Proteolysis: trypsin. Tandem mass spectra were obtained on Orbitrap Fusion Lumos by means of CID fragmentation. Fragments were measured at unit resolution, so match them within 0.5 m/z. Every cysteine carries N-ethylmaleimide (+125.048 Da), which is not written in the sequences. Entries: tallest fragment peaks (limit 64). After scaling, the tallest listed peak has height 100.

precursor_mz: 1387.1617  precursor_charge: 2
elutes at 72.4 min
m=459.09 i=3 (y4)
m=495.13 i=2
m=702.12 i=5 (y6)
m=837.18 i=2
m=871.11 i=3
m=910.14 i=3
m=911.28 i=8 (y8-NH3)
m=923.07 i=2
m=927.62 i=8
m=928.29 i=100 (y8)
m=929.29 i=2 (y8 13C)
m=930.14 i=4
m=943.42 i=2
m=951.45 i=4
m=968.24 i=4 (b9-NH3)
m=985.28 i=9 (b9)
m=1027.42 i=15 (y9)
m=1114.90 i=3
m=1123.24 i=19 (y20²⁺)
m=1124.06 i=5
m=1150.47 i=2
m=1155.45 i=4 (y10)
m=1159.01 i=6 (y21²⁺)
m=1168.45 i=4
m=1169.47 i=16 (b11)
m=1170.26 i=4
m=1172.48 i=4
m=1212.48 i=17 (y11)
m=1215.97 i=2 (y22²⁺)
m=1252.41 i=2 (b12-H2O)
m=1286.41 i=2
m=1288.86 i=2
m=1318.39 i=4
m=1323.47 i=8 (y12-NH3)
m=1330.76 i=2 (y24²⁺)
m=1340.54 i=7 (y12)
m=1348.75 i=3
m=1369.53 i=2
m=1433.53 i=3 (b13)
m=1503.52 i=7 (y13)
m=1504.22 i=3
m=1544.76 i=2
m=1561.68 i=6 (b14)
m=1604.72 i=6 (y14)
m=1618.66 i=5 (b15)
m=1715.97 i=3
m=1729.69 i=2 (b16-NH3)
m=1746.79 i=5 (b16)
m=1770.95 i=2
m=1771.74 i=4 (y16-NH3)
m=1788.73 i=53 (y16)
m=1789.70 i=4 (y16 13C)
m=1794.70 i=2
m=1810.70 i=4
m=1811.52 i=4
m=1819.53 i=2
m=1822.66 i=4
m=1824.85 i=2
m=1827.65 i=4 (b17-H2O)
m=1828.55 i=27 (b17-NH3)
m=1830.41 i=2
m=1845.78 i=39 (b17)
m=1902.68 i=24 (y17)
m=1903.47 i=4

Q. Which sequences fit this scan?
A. INDNAPVFNPSTYQGQVPENEVNAR [99%]

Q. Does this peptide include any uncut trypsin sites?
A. The peptide contains none.

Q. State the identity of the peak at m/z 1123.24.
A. The ion observed at m/z 1123.24 is y20²⁺. It represents the last 20 residues (PVFNPSTYQGQVPENEVNAR), charge 2+.